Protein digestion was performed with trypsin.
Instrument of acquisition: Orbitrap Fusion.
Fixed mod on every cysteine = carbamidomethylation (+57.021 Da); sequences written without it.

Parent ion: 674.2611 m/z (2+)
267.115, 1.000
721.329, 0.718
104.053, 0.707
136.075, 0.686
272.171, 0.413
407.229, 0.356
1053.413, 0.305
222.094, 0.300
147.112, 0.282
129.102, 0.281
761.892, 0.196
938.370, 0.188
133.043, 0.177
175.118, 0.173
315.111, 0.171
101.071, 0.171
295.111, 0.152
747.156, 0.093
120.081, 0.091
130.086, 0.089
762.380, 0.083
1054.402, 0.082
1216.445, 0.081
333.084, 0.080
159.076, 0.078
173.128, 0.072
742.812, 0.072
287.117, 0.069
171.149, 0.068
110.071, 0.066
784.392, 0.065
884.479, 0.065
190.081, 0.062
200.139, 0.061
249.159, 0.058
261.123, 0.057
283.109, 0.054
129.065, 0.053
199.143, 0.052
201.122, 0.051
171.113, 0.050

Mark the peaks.
- a2+, 267.115
- y6+, 721.329
- immonium M, 104.053
- immonium Y, 136.075
- y3+, 407.229
- y9+, 1053.413
- y1+, 147.112
- y1-H2O+, 129.102
- immonium C(cam), 133.043
- internal GCP, 315.111
- b2+, 295.111
- y1-NH3+, 130.086
- internal DGC, 333.084
- internal PY, 261.123

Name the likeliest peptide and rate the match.
1) MYDGCPGCPYK (0.99)

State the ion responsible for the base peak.
At m/z 267.115 the ion is a2+, which denotes the first 2 residues (MY), charge 1+, minus CO.